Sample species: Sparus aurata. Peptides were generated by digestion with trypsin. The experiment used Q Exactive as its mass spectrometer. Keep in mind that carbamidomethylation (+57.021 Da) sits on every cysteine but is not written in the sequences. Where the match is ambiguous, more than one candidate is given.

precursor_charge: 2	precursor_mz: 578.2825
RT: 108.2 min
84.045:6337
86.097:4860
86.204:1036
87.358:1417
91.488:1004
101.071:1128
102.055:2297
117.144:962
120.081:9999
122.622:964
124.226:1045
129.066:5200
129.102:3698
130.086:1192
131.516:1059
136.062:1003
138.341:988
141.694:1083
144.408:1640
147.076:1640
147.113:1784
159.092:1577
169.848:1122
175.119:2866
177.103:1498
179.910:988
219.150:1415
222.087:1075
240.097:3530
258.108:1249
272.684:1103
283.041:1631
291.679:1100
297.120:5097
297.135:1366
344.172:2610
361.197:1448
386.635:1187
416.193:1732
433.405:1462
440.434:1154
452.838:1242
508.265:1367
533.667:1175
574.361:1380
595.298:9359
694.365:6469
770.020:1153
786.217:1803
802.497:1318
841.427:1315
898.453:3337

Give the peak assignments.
[(84.05, "Imm-E-18"), (101.07, "Imm-Q"), (102.06, "a1"), (120.08, "Imm-F"), (159.09, "Imm-W"), (175.12, "y1"), (240.10, "b2-18"), (258.11, "b2"), (297.12, "b3-18"), (344.17, "y2-17"), (361.20, "y2"), (508.27, "y3"), (595.30, "y4"), (694.37, "y5"), (841.43, "y6"), (898.45, "y7")]

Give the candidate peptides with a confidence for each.
EQGFVSFWR - near certain

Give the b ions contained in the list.
b2.

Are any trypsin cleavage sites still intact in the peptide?
Zero missed sites.

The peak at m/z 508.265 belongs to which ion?
m/z 508.265 is labelled y3, which refers to the last 3 residues (FWR), charge 1+.

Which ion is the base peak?
m/z 120.081 = Imm-F; the immonium ion of phenylalanine.